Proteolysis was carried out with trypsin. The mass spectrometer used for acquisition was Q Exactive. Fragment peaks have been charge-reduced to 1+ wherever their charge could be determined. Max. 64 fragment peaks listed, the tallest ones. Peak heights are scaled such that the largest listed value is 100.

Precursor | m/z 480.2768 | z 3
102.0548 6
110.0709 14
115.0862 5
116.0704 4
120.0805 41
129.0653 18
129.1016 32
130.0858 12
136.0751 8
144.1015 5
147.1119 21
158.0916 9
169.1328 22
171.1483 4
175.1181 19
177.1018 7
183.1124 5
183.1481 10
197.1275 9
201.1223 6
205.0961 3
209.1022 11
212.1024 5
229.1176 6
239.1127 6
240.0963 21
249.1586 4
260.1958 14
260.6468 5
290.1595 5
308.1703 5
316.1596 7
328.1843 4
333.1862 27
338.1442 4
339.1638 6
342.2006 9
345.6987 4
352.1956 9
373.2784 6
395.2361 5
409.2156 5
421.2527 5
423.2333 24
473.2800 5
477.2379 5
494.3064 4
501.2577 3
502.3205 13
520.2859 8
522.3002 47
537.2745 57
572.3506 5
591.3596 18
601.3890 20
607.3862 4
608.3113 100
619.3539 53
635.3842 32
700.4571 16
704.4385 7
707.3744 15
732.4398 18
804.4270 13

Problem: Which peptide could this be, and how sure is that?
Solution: ITHAVIPVAGFGTR - very high, 99%

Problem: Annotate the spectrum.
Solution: 175.1181 [y1], 333.1862 [y3], 537.2745 [y5], 608.3113 [y6], 707.3744 [y7], 804.4270 [y8], 352.1956 [b3], 423.2333 [b4], 522.3002 [b5], 635.3842 [b6], 732.4398 [b7], 158.0916 [y1-NH3], 316.1596 [y3-NH3], 197.1275 [b2-H2O], 395.2361 [a4], 494.3064 [a5], 607.3862 [a6], 704.4385 [a7], 129.0653 [int AG], 177.1018 [int GF-CO], 205.0961 [int GF], 209.1022 [int HA], 239.1127 [int TH], 308.1703 [int HAV], 409.2156 [int THAV], 421.2527 [int HAVI], 110.0709 [H immonium], 120.0805 [F immonium]

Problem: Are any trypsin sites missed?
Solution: Zero missed sites.

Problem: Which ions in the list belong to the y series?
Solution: y1, y3, y5, y6, y7 and y8.

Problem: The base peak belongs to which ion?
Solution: The ion y6 accounts for m/z 608.3113: the last 6 residues (AGFGTR), charge 1+.

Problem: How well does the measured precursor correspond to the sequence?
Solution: The m/z should be 480.2770 in theory, so the error is -0.5 ppm.